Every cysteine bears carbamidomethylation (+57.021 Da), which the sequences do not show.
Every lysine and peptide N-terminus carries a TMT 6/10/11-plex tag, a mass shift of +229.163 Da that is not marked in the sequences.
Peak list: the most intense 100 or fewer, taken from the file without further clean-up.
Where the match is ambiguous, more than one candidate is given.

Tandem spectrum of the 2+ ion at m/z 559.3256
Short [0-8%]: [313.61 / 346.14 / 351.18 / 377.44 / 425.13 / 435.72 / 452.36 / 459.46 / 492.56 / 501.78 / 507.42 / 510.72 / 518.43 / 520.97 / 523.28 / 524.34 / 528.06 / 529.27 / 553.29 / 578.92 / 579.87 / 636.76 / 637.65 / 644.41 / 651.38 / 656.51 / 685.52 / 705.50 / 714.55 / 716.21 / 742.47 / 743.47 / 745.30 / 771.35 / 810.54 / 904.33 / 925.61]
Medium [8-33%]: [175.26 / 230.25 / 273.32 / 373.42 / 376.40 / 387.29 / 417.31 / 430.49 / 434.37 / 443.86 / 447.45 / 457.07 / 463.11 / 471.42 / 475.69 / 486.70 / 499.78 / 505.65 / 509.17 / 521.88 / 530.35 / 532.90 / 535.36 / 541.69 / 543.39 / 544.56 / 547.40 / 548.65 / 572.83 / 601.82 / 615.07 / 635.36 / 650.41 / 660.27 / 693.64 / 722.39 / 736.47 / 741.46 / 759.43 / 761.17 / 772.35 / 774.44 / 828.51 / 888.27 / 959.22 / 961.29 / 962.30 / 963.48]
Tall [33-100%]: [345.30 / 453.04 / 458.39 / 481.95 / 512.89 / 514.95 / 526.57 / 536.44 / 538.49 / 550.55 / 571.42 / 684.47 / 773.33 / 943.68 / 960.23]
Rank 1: DLILGSDR
Confidence in the match: 99%
PTMs: only the fixed ones | Elemental formula: C45[13C]4H85N12[15N]O16 | Theoretical neutral mass: 1116.6342 Da | Mass error: +2.2 ppm | Share of listed intensity explained: 27% | Bond coverage: 6 of 7 | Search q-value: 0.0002 | From protein: LisH domain-containing protein ARMC9 (ARMC9, Q7Z3E5) | Species: Homo sapiens | Precursor neutral mass: 1116.637 Da | Order not fixed by the main ion series: G5-S6
Ions assigned:
ion	m/z
y1	175.26
b1	345.30
y7++	387.29
y4-NH3	417.31
y4	434.37
b2	458.39
b2 M+1	459.46
y5-NH3	530.35
a3	543.39
y5	547.40
precursor-H2O++	550.55
b3	571.42
a4	656.51
b4	684.47
b4 M+1	685.52
b6-H2O	810.54
b6	828.51
b7-H2O	925.61
b7	943.68

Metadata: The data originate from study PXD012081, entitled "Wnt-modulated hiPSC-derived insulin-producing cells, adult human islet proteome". Species of origin: Homo sapiens. The study tests whether modulating Wnt signalling (WNT3A, WNT4, WNT5A, WNT5B, WNT5A plus WNT5B, or the tankyrase inhibitor G007-LK) helps hiPSC-derived stage 7 insulin-producing cells mature toward adult human islets. Cells from three hiPSC lines at stages S6, S7 day 7, S7 day 14 and Wnt-modulated S7 cells, together with pooled adult human islets, were compared by TMT 11-plex global proteomics. Each LC-MS run is one basic-pH fraction of a multiplexed pool, so each run holds all conditions. Experimental condition: run type: fraction series; material: hiPSC-derived pancreatic endocrine cells and adult pancreatic islets (mixed in TMT pool); extract: basic pH reversed-phase peptide fraction. Protease for the digest: trypsin. Fragmentation: CID; instrument: Orbitrap Fusion. Low-resolution MS/MS; allow 0.5 m/z on fragment masses.